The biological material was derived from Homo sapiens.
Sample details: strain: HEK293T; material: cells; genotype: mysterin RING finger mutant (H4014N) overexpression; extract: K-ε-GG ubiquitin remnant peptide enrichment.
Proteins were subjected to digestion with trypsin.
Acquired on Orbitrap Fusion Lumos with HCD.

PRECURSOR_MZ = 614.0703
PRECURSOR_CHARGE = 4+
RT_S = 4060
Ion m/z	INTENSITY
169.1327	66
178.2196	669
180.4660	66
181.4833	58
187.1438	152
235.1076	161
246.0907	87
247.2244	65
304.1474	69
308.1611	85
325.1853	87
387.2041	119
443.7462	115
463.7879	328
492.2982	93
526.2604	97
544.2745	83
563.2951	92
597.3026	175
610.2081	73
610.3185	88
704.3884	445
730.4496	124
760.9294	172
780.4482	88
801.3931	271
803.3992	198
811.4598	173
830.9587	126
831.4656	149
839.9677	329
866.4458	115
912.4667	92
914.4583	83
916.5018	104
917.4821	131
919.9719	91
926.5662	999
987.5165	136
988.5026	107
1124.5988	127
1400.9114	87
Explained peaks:
- 803.3992: y6
- 916.5018: y7 +I
- 987.5165: y8 +A
- 1124.5988: y9 +H
- 704.3884: y12 2+ +GLI
- 760.9294: y13 2+ +I
- 811.4598: y14 2+ +T
- 839.9677: y15 2+ +G
- 919.9719: y16 2+ +C[Carbamidomethyl]
- 544.2745: b5
- 830.9587: y15-H2O 2+
- 831.4656: y15-NH3 2+
- 325.1853: b3-H2O
- 526.2604: b5-H2O
- 597.3026: b6-H2O
Leading candidate: QTISNAC[Carbamidomethyl]GTIGLIHAIANNK[GG]DK
Certainty: good, 85%
Could also be: anything else, speculative, 15%
Elemental formula: C102H173N33O35S
Error: +1.2 ppm
Explained intensity: 36%
Protein match: Ubiquitin carboxyl-terminal hydrolase isozyme L3 (UCHL3, P15374)
Organism: Homo sapiens
Neutral mass: 2452.252 Da
Residues the ladder does not order: Q1-N5, G11-I13, A17-K22